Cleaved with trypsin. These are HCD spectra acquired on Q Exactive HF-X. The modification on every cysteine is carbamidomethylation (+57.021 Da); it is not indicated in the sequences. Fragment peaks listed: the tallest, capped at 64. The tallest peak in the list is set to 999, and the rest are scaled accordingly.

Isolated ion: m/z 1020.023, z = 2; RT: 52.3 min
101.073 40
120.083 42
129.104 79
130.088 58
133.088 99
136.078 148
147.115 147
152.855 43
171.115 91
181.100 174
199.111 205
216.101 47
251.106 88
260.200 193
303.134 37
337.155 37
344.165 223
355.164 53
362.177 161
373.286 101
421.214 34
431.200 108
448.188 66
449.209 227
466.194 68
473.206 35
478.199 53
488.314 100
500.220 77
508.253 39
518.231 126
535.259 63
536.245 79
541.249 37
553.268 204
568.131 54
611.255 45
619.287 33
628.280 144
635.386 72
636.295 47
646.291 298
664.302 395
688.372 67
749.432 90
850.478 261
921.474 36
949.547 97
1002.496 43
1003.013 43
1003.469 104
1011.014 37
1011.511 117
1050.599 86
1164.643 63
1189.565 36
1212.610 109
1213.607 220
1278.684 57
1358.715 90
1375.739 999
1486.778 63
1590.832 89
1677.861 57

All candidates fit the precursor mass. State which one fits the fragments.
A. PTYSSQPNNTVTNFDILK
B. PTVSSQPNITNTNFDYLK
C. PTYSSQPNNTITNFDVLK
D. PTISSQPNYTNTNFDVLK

(A)
Matching b and y ions: 21 for A, 3 for B, 15 for C and 3 for D.

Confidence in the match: near certain, 99%
Peak annotations: {"imm(Q)": 101.073, "imm(F)": 120.083, "y1-H2O+": 129.104, "y1-NH3+": 130.088, "imm(Y)": 136.078, "y1+": 147.115, "a2+": 171.115, "b2-H2O+": 181.100, "b2+": 199.111, "internal-SQ": 216.101, "internal-YS": 251.106, "y2+": 260.200, "internal-SSQ": 303.134, "b3-H2O+": 344.165, "b3+": 362.177, "y3+": 373.286, "a4+": 421.214, "b4-H2O+": 431.200, "b4+": 449.209, "internal-TNFD": 478.199, "y4+": 488.314, "b5-H2O+": 518.231, "b5+": 536.245, "y5+": 635.386, "b6-H2O+": 646.291, "b6+": 664.302, "y12++": 688.372, "y6+": 749.432, "y7+": 850.478, "y8+": 949.547, "precursor-H2O++": 1011.014, "precursor-NH3++": 1011.511, "y9+": 1050.599, "y10+": 1164.643, "b11+": 1189.565, "y11+": 1278.684, "y12-NH3+": 1358.715, "y12+": 1375.739, "y13-NH3+": 1486.778, "y14+": 1590.832, "y15+": 1677.861}